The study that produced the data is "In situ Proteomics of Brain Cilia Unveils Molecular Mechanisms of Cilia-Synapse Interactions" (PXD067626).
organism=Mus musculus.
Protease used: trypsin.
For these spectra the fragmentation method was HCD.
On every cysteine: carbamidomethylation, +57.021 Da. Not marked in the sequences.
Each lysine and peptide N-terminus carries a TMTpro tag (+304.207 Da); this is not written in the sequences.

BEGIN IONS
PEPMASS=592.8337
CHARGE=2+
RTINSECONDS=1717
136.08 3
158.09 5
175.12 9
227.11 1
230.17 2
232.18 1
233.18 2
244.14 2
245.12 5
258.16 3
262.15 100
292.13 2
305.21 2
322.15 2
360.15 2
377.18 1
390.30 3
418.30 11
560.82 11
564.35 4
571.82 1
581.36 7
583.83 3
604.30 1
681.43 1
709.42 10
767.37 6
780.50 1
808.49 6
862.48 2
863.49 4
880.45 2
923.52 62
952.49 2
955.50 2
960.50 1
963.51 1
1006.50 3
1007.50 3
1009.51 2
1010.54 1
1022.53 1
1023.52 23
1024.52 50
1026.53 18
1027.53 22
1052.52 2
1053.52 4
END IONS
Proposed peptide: LYQVDSR (confidence 0.99)
PTMs: only the fixed ones
Calculated mass: 1183.6522 Da
Error: +0.6 ppm
Intensity explained: 59%
Bonds covered: 6 of 6
From protein: 5'-AMP-activated protein kinase catalytic subunit alpha-1 (Prkaa1, Q5EG47)
Protein's organism: Mus musculus
Termini: one end was not made by the enzyme
Residues the ladder does not order: none
Identified fragments:
y2 262.15
b5 923.52
b1 418.30
b3 709.42
y1 175.12
b2 581.36
y6 767.37
b4 808.49
y2-NH3 245.12
y1-NH3 158.09
precursor-H2O^2 583.83
a1 390.30
imm Y 136.08
tag ion 305.21
y3-NH3 360.15
y2-H2O 244.14
int(YQ) 292.13
y5 604.30
b6 1010.54
a3 681.43
y3 377.18
a4 780.50